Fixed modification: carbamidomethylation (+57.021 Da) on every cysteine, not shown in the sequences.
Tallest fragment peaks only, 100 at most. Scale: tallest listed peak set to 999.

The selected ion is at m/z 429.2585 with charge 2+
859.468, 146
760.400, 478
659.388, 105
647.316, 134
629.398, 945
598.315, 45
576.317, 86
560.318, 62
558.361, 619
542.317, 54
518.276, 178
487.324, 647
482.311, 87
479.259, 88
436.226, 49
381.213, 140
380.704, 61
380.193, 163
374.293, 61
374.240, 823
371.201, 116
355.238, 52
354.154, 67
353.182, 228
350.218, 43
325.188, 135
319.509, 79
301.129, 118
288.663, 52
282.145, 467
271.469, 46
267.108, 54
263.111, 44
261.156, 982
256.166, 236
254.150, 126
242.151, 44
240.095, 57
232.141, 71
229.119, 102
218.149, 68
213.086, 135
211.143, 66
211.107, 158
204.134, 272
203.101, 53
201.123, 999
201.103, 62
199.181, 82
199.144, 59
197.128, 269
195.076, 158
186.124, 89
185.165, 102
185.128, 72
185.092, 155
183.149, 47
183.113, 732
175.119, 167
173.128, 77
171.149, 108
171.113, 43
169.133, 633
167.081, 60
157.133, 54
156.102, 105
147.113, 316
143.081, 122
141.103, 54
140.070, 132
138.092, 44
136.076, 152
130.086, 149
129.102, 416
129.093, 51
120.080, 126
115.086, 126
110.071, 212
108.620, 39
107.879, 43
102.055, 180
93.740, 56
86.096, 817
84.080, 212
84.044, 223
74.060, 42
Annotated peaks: {"147.11": "y1 +K", "204.13": "y2 +G", "261.16": "y3 +G", "374.24": "y4 +L", "487.32": "y5 +L", "558.36": "y6 +A", "629.40": "y7 +A", "229.12": "b2 +EV", "129.10": "y1-H2O", "130.09": "y1-NH3", "186.12": "y2-H2O", "211.11": "b2-H2O", "282.15": "b3-H2O", "353.18": "b4-H2O", "102.06": "a1", "201.12": "a2", "115.09": "AA-CO internal", "143.08": "AA internal", "157.13": "AL-CO internal", "171.11": "VA internal", "185.13": "AL internal", "242.15": "VAA internal", "256.17": "AAL internal", "84.04": "immonium E-H2O", "84.08": "immonium K-NH3", "86.10": "immonium L/I"}
What it could be: {"EVAALLGGK": "99%"}
Chemical formula: C38H68N10O12
Calculated mass: 856.5018 Da
Protein match: Protein phosphatase 2C domain-containing protein (TGME49_218590, S8FZM1)
Residues: 462-470
Precursor neutral mass: 856.502 Da
Likely co-fragmented peptide: ETVPVIEHYAK (3+, m/z 429.23): y2 218.15, y3 381.21, y4 518.28, y5 647.32, y6 760.40, y7 859.47

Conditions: Species sampled: Toxoplasma gondii ME49. Recorded for this sample: strain: ME49; extract: in-gel tryptic digest. Digestion of the proteins employed trypsin. Measured on Orbitrap Eclipse.